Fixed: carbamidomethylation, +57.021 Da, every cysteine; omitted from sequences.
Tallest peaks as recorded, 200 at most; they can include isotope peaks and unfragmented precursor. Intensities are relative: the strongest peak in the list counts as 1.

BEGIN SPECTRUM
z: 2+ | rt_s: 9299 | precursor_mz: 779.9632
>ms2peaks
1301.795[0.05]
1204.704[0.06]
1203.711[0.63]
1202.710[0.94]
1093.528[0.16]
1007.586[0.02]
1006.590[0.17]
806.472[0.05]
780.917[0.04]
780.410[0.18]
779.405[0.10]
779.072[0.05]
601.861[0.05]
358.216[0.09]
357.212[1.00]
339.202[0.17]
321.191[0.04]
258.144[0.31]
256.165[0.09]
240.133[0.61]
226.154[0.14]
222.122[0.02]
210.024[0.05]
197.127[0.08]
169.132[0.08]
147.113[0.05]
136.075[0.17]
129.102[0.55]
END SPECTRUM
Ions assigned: 147.113: y1 +K, 806.472: y7, 1006.590: y9 +SI, 1202.710: y11 +PV, 601.861: y11²⁺, 258.144: b2 +EK, 357.212: b3 +V, 129.102: y1-H2O, 240.133: b2-H2O, 339.202: b3-H2O, 169.132: internal-VP-CO, 197.127: internal-VP, 136.075: imm Y, 358.216: b3+i, 1007.586: y9+i, 1203.711: y11+i
Call: EKVPVSIYLVNGIK
Estimated confidence: highly likely, 90%
Mods: none | Theoretical neutral mass: 1557.9130 Da | Explained intensity: 83% | Backbone bonds with an ion: 5 of 13 | Source protein: RNA-binding protein Hfq (hfq, Q88DD3) | Residues: 18-31 | Taxon: Pseudomonas putida | Order taken from the database: E1-K2, P4-V5, S6-I7, Y8-I13

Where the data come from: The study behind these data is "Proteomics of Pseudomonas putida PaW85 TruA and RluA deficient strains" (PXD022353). The sample material stems from Pseudomonas putida KT2440. Digestion: trypsin. Instrument used: LTQ Orbitrap XL.